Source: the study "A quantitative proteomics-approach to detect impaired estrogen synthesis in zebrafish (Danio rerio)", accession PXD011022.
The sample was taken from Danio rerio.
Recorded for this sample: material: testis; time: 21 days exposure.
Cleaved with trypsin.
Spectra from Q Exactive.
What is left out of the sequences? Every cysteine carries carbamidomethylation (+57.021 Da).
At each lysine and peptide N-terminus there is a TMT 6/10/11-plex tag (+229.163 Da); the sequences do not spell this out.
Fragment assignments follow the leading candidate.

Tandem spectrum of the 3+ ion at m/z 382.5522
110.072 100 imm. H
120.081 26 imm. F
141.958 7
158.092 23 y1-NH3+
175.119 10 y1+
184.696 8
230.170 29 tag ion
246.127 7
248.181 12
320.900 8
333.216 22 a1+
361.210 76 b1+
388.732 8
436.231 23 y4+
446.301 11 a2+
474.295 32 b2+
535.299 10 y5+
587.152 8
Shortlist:
  MIHVGGFR (0.99)
Calculated mass: 1144.6378 Da; Explained intensity: 86%; Bond coverage: 5 of 7; Protein: Protein canopy-1 (cnpy1, Q2L6L1); Position in protein: 54-61; Order taken from the database: G5-F7